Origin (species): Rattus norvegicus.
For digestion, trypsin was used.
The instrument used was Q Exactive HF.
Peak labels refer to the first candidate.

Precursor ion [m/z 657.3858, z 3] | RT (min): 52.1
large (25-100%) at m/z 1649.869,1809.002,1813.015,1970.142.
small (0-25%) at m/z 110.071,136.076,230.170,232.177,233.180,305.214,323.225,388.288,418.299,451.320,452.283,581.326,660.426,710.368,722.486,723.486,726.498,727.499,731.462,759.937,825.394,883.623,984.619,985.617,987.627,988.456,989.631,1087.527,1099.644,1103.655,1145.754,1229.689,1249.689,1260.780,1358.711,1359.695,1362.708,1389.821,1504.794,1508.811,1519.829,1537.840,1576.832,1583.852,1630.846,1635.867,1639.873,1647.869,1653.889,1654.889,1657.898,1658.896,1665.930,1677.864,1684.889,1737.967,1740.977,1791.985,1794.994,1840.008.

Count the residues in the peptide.
Its length is 8 residues.

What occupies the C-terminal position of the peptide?
Lysine (K).

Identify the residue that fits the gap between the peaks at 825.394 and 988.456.
With a residue mass of 163.063, tyrosine (Y) matches the gap of 163.062.

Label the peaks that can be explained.
451.320 -> y1; 883.623 -> y2; 1145.754 -> y4; 1260.780 -> y5; 1389.821 -> y6; 759.937 -> y7 2+; 452.283 -> b1; 581.326 -> b2; 710.368 -> b3; 825.394 -> b4; 988.456 -> b5; 1087.527 -> b6; 1519.829 -> b7; 1970.142 -> parent; 136.076 -> Imm-Y; 305.214 -> whole tag

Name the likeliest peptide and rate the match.
(tmtpro)-FEEDYVK(tmtpro)K(tmtpro)
Confidence in the match: 99%